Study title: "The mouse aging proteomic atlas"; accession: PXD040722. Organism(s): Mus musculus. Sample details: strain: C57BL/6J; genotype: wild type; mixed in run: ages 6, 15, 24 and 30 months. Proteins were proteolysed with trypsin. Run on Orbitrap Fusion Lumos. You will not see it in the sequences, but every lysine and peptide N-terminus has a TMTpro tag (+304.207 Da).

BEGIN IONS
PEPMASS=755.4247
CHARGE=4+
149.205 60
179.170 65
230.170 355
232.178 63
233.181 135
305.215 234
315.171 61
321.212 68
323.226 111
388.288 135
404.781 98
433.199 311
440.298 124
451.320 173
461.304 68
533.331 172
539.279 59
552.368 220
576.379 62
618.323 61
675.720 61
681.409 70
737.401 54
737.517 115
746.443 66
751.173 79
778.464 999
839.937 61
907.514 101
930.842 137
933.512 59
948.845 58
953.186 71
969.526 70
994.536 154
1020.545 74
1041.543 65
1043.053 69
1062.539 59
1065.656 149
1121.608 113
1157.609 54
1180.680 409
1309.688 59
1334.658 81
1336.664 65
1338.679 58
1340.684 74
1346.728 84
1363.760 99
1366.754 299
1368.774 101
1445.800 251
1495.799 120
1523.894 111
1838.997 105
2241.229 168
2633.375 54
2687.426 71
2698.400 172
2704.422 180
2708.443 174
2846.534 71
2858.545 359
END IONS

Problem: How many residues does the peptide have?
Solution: Residues: 17.

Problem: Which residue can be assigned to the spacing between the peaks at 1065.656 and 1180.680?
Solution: Gap: 115.024 | Match: aspartate (D) | Residue mass: 115.027

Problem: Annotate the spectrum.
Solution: 451.320: y(1) +K | 552.368: y(2) +T | 681.409: y(3) +E | 778.464: y(4) +P | 907.514: y(5) +E | 994.536: y(6) +S | 1523.894: y(8) +PK | 1838.997: y(11) +GEE | 737.517: b(1) +K | 404.781: b(2)²⁺ +A | 440.298: b(3)²⁺ +A | 1065.656: b(5) +AD | 533.331: b(5)²⁺ | 1180.680: b(6) +D | 1366.754: b(8) +GE | 1495.799: b(9) +E | 675.720: b(11)³⁺ +PK | 2241.229: b(13) +SE | 751.173: precursor-NH3⁴⁺ | 305.215: intact tag

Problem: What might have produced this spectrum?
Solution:
1) KAAADDGEEPKSEPETK [very high, 99%]